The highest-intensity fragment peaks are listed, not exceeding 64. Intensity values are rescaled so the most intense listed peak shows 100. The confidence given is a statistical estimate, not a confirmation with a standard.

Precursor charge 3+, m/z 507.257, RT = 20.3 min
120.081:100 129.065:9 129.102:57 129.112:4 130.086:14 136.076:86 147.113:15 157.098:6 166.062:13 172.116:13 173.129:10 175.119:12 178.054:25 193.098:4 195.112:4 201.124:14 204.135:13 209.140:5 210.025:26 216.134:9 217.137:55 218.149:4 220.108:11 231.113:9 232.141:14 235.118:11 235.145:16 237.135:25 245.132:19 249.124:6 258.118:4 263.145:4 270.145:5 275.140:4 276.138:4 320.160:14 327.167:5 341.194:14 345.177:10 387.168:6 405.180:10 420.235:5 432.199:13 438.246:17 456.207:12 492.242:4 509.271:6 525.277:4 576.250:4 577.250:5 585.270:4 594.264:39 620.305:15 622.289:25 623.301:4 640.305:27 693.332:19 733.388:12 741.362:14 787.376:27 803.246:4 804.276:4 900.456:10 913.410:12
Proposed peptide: SKEFQLFS(fo)SPHGK (0.90)
Molecular formula: C69H102N18O21 | Bond coverage: 11 of 12 | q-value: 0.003 | Protein match: Serotransferrin (TF, P02787)
Matched peaks: y1 = 147.113 | y2 = 204.135 | y3 = 341.194 | y4 = 438.246 | y5 = 525.277 | y5++ = 263.145 | y6 = 640.305 | y7 = 787.376 | y8 = 900.456 | b2 = 216.134 | b3 = 345.177 | b4 = 492.242 | b5 = 620.305 | b6 = 733.388 | y1-H2O = 129.102 | y1-NH3 = 130.086 | y4-H2O = 420.235 | y6-H2O = 622.289 | b3-H2O = 327.167 | int(EFQ-H2O) = 387.168 | int(EFQ) = 405.180 | Imm-F = 120.081

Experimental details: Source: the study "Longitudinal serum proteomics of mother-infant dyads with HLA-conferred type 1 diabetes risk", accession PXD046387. The origin of the sample is Homo sapiens. Conditions of this sample: material: serum; clinical group: HLA-conferred type 1 diabetes risk. The proteins had been digested by trypsin. Spectra from Q Exactive HF, fragmentation method HCD.